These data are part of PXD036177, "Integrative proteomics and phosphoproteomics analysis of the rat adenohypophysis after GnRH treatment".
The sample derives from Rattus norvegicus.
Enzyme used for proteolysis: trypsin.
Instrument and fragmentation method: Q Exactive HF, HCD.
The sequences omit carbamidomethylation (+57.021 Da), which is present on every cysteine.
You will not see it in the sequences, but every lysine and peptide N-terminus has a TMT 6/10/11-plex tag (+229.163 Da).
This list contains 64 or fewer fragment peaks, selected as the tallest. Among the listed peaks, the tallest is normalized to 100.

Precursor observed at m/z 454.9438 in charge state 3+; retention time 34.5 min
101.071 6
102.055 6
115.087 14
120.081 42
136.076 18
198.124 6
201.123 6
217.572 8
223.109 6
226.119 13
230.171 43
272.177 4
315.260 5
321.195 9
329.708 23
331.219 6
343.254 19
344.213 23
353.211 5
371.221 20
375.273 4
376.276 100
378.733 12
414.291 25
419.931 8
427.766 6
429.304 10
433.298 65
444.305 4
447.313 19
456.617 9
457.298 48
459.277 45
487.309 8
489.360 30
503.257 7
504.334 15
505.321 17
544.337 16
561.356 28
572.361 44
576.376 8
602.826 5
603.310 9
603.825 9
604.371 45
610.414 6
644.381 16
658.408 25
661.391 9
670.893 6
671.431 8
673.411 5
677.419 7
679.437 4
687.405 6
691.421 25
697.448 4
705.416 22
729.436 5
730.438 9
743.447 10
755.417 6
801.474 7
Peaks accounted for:
376.276	y1
433.298	y2
561.356	y3
658.408	y4
329.708	y4 2+
344.213	b1
457.298	b2
604.371	b3
705.416	b4
321.195	y4-NH3 2+
687.405	b4-H2O
429.304	a2
576.376	a3
677.419	a4
198.124	PQ-CO internal
226.119	PQ internal
101.071	imm(Q)
120.081	imm(F)
230.171	whole tag
Interpretation: NLFTPQGK, probability 0.99
Calculated mass: 1361.8073 Da | Mass error: +1.7 ppm | Share of listed intensity explained: 50% | Bonds covered: 7 of 7 | Source protein: Mitochondrial carnitine/acylcarnitine carrier protein (Slc25a20, P97521) | Species: Rattus norvegicus | Order not shown by the fragments: none